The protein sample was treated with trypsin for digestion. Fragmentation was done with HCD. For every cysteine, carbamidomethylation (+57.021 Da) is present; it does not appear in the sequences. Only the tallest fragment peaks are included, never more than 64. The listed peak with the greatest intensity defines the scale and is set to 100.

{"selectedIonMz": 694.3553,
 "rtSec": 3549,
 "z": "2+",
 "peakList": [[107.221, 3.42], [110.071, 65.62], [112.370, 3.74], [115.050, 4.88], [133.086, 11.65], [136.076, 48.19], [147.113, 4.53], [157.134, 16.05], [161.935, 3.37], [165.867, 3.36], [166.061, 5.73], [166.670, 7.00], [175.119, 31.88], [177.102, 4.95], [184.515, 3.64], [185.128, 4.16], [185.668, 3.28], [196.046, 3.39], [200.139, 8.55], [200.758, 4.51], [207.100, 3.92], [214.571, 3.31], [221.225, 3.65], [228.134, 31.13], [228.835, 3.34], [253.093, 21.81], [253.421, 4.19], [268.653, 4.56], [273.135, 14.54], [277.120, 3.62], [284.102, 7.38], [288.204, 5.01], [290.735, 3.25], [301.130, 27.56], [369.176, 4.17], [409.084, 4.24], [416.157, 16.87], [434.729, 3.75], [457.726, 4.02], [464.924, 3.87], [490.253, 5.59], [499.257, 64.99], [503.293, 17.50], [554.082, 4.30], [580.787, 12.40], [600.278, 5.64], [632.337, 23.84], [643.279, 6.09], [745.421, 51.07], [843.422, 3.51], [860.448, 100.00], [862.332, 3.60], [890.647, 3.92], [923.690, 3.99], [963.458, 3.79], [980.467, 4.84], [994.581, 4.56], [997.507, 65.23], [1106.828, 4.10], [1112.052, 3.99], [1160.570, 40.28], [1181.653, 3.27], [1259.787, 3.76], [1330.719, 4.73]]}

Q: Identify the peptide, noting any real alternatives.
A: [+43.0058]-AIYHDLEQSIR, 0.99

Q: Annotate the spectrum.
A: 110.071: imm H; 115.050: b1; 136.076: imm Y; 175.119: y1; 200.139: a2; 228.134: b2; 253.093: int(HD); 273.135: int(YH-CO); 288.204: y2; 301.130: int(YH); 416.157: int(YHD); 490.253: y8-H2O(2+); 499.257: y8(2+); 503.293: y4; 580.787: y9(2+); 632.337: y5; 643.279: b5; 745.421: y6; 843.422: y7-NH3; 860.448: y7; 997.507: y8; 1160.570: y9

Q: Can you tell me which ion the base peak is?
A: That's y7 at m/z 860.448, in other words the last 7 residues (DLEQSIR), charge 1+.

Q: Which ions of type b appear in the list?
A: b1, b2 and b5.

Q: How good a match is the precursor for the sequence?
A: The theoretical value, m/z 694.3519, yields a relative error of +4.9 ppm.

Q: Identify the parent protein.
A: Protein kinase C and casein kinase substrate in neurons protein 2 (PACSIN2, Q9UNF0), residues 265 to 275.